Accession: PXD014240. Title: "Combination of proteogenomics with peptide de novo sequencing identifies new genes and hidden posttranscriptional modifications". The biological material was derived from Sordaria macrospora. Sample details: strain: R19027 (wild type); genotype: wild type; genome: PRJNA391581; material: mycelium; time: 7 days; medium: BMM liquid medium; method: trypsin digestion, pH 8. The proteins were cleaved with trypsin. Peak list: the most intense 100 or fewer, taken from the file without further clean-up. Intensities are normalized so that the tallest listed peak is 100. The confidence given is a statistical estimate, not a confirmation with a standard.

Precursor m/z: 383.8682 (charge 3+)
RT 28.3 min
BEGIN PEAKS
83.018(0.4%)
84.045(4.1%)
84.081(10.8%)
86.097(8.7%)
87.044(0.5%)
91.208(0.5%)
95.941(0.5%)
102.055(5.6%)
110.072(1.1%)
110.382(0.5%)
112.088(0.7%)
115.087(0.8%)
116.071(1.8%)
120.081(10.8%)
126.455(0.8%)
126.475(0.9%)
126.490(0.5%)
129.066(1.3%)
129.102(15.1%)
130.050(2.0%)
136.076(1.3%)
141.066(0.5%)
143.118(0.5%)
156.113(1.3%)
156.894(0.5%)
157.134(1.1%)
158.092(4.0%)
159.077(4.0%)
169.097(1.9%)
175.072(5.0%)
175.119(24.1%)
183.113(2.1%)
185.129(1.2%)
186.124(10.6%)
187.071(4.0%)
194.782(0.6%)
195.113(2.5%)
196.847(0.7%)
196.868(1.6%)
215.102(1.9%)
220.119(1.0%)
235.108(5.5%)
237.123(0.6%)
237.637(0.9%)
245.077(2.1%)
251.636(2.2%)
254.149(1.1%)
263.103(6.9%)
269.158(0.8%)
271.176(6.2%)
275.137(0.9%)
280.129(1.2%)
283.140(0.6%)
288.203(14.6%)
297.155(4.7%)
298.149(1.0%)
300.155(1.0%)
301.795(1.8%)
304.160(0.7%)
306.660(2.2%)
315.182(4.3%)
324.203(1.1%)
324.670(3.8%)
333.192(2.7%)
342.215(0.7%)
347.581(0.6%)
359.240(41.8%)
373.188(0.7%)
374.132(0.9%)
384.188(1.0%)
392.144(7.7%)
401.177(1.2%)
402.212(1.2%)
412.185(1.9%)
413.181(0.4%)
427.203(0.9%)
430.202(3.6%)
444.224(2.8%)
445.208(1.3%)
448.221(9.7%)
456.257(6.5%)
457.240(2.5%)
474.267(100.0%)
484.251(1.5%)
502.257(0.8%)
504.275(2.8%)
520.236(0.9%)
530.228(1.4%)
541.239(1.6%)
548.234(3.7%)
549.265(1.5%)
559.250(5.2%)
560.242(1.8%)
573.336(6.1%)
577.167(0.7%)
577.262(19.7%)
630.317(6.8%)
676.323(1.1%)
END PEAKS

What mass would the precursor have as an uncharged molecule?
Applying (m/z − 1.00728) × 3 yields 1148.583 Da.

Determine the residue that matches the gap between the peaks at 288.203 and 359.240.
The gap amounts to 71.037; the matching residue is alanine (A) at residue mass 71.037.

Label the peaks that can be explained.
175.119 is y1 +R | 288.203 is y2 +L | 359.240 is y3 +A | 474.267 is y4 +D | 237.637 is y4++ | 573.336 is y5 +V | 186.124 is b2 +GK | 333.192 is b3 +F | 448.221 is b4 +D | 577.262 is b5 +E | 676.323 is b6 +V | 158.092 is y1-NH3 | 271.176 is y2-NH3 | 342.215 is y3-NH3 | 456.257 is y4-H2O | 457.240 is y4-NH3 | 169.097 is b2-NH3 | 315.182 is b3-H2O | 559.250 is b5-H2O | 280.129 is b5-H2O++ | 549.265 is a5 | 157.134 is internal AL-CO | 159.077 is internal DA-CO | 185.129 is internal AL | 187.071 is internal DA | 215.102 is internal VD | 235.108 is internal FD-CO | 245.077 is internal DE | 263.103 is internal FD | 300.155 is internal DAL | 374.132 is internal FDE-H2O | 392.144 is internal FDE | 84.045 is immonium E-H2O | 84.081 is immonium K-NH3 | 86.097 is immonium L/I | 102.055 is immonium E | 112.088 is immonium R-NH3 | 120.081 is immonium F

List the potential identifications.
GKFDEVDALR, almost certain, 99%

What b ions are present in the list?
b2, b3, b4, b5 and b6.

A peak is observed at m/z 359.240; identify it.
That peak, m/z 359.240, is y3: the last 3 residues (ALR), charge 1+.

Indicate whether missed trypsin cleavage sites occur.
Yes: after K2 (1 in all).